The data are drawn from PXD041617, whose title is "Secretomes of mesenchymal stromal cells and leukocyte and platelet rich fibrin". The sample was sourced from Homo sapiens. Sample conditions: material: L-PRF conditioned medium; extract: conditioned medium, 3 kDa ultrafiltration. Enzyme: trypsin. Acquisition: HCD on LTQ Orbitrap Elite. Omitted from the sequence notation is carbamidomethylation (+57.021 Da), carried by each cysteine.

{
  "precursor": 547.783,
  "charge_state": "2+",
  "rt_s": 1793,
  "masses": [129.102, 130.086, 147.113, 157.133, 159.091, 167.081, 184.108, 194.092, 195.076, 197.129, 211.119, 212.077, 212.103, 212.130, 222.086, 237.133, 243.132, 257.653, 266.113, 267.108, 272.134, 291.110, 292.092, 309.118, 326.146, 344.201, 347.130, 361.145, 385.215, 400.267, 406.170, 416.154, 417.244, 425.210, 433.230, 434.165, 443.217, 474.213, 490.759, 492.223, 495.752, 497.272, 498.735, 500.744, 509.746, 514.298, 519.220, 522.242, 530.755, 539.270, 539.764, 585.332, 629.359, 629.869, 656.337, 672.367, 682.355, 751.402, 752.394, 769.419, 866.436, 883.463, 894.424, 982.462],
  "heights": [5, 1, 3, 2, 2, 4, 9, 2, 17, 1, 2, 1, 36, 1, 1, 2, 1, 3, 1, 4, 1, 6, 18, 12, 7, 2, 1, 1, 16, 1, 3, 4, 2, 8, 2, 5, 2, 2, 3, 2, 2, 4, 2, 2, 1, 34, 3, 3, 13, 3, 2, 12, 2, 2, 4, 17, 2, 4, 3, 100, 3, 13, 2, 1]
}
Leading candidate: NPNPSAPREL (0.99)
Modified residues: none
Explained intensity: 71%
Bonds covered: 7 of 9
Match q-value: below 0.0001
Protein's organism: Homo sapiens
Stretches of unproven order: R8-L10
Annotation:
184.108  a_2
194.092  b_2-H2O
195.076  b_2-NH3
212.103  b_2
243.132  y_2-H2O
309.118  b_3-NH3
326.146  b_3
385.215  y_7^2
406.170  b_4-NH3
417.244  y_3
433.230  y_8-H2O^2
490.759  y_9^2
492.223  b_5-H2O
497.272  y_4-NH3
514.298  y_4
539.270  parent-NH3^2
585.332  y_5
672.367  y_6
751.402  y_7-H2O
752.394  y_7-NH3
769.419  y_7
866.436  y_8-NH3
883.463  y_8